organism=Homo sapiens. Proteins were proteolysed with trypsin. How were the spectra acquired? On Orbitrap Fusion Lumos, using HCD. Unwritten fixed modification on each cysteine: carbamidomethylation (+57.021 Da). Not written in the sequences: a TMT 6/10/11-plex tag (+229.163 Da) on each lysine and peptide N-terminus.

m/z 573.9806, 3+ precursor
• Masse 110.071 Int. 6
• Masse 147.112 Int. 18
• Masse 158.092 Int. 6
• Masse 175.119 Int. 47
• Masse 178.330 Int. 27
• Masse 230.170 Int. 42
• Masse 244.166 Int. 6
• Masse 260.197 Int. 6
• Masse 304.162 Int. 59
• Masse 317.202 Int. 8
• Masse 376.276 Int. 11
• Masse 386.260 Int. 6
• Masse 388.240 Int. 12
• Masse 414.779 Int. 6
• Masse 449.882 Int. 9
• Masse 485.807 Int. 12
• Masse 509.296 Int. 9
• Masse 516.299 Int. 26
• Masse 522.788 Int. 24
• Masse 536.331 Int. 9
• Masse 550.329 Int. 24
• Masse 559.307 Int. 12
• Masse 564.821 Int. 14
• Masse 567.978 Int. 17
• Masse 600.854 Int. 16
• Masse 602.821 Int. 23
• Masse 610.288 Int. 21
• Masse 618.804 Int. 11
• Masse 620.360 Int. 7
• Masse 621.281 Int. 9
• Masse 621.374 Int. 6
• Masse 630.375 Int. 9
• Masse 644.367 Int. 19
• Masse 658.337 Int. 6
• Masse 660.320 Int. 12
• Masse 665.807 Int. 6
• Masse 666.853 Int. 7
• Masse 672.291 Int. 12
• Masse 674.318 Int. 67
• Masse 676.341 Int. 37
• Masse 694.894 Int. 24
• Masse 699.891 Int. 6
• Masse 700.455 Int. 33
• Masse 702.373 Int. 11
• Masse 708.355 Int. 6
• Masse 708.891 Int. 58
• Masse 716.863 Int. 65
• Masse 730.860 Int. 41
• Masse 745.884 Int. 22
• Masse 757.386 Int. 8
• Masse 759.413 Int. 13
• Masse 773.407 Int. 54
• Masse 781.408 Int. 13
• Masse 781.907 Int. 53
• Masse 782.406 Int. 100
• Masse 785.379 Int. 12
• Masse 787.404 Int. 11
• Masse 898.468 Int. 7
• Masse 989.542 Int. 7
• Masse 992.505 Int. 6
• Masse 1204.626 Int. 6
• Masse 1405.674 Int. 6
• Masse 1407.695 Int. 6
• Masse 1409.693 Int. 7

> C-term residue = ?
Arginine (R)

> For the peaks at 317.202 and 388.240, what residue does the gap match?
Observed difference: 71.038. Matching residue: alanine (A). Residue mass: 71.037.

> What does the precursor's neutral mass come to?
1718.920 Da, calculated as (m/z − 1.00728) × 3.

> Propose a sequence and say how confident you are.
SAQPKETSEER
Estimated confidence: 0.99
Also possible: none

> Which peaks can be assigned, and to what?
- y1-NH3, 158.092
- y1, 175.119
- intact tag, 230.170
- y2, 304.162
- b1, 317.202
- b2, 388.240
- b5++, 485.807
- b3, 516.299
- b6++, 550.329
- p-H2O+++, 567.978
- b7++, 600.854
- y8++, 602.821
- y5, 621.281
- b8++, 644.367
- y9-NH3++, 658.337
- y9++, 666.853
- b9-H2O++, 699.891
- y10++, 702.373
- b9++, 708.891
- b10++, 773.407
- y8, 1204.626

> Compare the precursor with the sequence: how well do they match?
m/z calculated: 573.9808. Resulting error: -0.3 ppm.